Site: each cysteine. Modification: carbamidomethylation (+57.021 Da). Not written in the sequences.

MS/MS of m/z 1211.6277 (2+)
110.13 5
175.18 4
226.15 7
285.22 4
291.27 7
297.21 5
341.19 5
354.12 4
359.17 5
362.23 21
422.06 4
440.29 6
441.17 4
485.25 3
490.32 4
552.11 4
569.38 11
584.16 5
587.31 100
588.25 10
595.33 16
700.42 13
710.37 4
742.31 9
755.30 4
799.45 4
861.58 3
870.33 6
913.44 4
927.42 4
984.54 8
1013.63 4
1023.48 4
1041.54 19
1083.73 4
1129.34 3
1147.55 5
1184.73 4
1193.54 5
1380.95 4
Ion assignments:
y3 291.27
y4 362.23
y5 490.32
y6 587.31
y7 700.42
y8 799.45
y9 913.44
y10 984.54
y11 1083.73
y12 1184.73
y14 1380.95
y6-H2O 569.38
imm H 110.13
y6 M+1 588.25
Candidates:
1) [+43.0058]-SQTVHFQGNPVTVANVIPQAGSK: 0.70
Neutral mass: 2421.241 Da

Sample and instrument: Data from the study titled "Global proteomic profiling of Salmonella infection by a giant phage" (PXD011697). Sample details: organism: Salmonella enterica serovar Typhimurium; material: cells; medium: M9CA medium with glucose. Peptides were produced with trypsin as the protease. Analysis was carried out on Orbitrap Fusion Lumos. Fragment masses are of low resolution, good to about 0.5 m/z.